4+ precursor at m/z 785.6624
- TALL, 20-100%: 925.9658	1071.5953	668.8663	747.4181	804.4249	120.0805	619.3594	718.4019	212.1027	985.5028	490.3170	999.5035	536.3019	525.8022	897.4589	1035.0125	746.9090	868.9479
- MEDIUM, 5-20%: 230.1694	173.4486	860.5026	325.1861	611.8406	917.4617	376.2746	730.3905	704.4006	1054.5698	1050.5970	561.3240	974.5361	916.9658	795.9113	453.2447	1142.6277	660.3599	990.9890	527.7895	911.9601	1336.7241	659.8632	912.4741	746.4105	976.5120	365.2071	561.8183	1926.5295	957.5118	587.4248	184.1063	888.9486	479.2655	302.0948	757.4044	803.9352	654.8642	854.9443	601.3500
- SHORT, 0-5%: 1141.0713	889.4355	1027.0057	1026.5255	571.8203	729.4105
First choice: (tmt)-K(tmt)YGQDATNVGDEGGFAPNIQENK(tmt) [0.99]
Modifications: a TMT 6/10/11-plex tag on the N-terminus, a TMT 6/10/11-plex tag on K1 and a TMT 6/10/11-plex tag on K23
Elemental formula: C128[13C]12H218N33[15N]3O45
Calculated monoisotopic mass: 3138.6190 Da
Mass error: +0.5 ppm
Explained intensity: 88%
Cleavages seen: 19 of 22
Order taken from the database: Y2-D5
Assignments:
120.0805: Imm-F
184.1063: int. PN-CO
212.1027: int. PN
230.1694: intact tag
302.0948: int. GDE
325.1861: int. PNI
365.2071: y(4)-H2O++
376.2746: y(1)+
453.2447: int. PNIQ
479.2655: y(6)-NH3++
490.3170: y(2)+
525.8022: b(5)++
527.7895: y(7)-NH3++
536.3019: y(7)++
561.3240: b(6)++
571.8203: y(8)++
587.4248: b(1)+
601.3500: y(3)-H2O+
611.8406: b(7)++
619.3594: y(3)+
659.8632: b(8)-H2O++
660.3599: b(8)-H2O++ 13C
668.8663: b(8)++
718.4019: b(9)++
729.4105: y(4)-H2O+
730.3905: y(4)-NH3+
746.9090: b(10)++
747.4181: y(4)+
795.9113: b(11)-NH3++
804.4249: b(11)++
860.5026: y(5)+
868.9479: b(12)++
888.9486: b(13)-NH3++
897.4589: b(13)++
916.9658: b(14)-H2O++
917.4617: b(14)-NH3++
925.9658: b(14)++
957.5118: y(6)-NH3+
974.5361: y(6)+
990.9890: b(15)-NH3++
999.5035: b(15)++
1035.0125: b(16)++
1050.5970: b(5)+
1054.5698: y(7)-NH3+
1071.5953: y(7)+
1142.6277: y(8)+
1336.7241: b(8)+

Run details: Sample species: Arabidopsis thaliana. Experimental condition: material: seedling. Proteins were cut into peptides with trypsin. The instrument in this experiment was Q Exactive; ions were fragmented by HCD.